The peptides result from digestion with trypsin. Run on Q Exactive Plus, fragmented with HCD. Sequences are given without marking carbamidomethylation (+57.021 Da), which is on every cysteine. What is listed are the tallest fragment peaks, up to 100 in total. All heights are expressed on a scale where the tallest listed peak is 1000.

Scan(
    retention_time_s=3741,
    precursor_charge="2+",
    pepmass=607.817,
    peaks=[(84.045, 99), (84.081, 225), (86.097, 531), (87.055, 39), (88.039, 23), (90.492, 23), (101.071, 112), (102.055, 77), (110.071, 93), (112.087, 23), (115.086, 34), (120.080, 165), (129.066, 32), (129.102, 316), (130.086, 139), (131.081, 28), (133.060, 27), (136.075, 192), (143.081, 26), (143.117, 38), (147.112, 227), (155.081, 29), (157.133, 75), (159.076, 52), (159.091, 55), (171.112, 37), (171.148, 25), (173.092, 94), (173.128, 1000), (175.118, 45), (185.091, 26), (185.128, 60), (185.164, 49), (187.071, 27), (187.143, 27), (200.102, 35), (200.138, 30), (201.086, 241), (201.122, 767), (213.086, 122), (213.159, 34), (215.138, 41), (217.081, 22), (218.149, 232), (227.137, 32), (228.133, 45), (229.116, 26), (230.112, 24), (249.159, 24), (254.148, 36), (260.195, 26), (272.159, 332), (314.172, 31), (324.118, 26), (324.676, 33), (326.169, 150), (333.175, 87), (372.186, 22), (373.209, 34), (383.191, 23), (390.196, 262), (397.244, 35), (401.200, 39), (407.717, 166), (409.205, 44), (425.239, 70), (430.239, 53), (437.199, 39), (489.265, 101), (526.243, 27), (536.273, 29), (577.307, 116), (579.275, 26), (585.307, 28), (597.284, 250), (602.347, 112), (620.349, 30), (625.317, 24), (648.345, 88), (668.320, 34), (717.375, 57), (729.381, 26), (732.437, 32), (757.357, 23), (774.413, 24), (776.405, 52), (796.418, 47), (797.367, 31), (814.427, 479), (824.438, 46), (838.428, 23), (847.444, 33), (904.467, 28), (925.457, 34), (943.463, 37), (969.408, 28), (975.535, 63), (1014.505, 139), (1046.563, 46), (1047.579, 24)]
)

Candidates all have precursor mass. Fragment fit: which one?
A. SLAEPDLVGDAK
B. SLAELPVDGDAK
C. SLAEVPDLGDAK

Result: A, SLAEPDLVGDAK.

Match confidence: firm, 99%
Marked peaks: 173.128 a2 | 201.122 b2 | 86.097 L/I immonium | 814.427 y8 | 272.159 b3 | 129.102 y1-H2O | 390.196 y4 | 597.284 int(PDLVGD) | 201.086 int(AE) | 218.149 y2 | 147.112 y1 | 84.081 K-NH3 immonium | 407.717 y8^2+ | 326.169 int(PDL) | 130.086 y1-NH3 | 1014.505 y10 | 213.086 int(PD) | 602.347 y6 | 489.265 y5 | 84.045 E-H2O immonium | 173.092 int(AE-CO) | 333.175 y3 | 102.055 E immonium | 157.133 int(LA-CO) | 425.239 int(PDLV) | 185.128 int(LA) | 717.375 y7 | 159.076 int(DA-CO) | 185.164 int(LV-CO) | 796.418 y8-H2O | 401.200 b4 | 943.463 y9 | 254.148 b3-H2O | 213.159 int(LV) | 373.209 a4 | 925.457 y9-H2O | 314.172 int(LAE) | 200.138 y2-H2O | 187.071 int(DA) | 229.116 int(DL) | 185.091 int(PD-CO) | 88.039 D immonium | 383.191 b4-H2O | 372.186 y4-H2O